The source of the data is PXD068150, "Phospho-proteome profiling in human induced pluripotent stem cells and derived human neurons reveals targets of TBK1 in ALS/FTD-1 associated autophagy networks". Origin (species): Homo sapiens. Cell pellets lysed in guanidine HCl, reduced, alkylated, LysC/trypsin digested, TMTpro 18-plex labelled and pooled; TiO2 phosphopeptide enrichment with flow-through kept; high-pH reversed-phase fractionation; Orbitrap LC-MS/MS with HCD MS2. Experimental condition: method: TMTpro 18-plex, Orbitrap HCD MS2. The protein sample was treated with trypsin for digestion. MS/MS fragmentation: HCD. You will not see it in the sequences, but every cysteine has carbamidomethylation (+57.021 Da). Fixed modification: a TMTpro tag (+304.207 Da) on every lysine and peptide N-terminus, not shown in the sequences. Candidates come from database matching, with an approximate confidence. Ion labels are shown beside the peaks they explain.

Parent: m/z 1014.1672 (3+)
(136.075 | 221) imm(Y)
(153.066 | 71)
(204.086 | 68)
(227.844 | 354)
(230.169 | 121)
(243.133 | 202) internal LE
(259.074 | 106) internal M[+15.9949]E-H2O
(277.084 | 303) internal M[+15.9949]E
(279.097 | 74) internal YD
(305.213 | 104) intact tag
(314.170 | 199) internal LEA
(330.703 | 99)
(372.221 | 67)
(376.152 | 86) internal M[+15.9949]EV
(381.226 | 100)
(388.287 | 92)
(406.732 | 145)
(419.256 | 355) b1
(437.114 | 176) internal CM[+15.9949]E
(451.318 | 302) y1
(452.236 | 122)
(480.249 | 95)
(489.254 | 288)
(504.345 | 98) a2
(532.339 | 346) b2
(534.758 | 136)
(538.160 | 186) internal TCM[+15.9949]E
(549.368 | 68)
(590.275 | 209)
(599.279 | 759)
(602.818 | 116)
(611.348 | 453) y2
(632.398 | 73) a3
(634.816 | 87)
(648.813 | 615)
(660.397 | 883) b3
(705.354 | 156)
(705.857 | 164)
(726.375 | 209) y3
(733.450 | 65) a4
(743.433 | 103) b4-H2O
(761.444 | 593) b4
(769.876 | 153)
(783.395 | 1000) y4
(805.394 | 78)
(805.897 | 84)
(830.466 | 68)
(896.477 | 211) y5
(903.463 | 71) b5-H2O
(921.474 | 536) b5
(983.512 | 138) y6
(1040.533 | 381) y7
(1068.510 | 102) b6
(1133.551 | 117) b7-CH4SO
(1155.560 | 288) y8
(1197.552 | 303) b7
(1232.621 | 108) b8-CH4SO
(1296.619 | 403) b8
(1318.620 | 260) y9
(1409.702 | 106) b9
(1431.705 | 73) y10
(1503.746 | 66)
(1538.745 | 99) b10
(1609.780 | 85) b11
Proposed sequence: NLQTCM[+15.9949]EVLEALYDGSLGDCK [99%]
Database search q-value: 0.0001; Taxon: Homo sapiens; Residues whose order the peaks leave open: none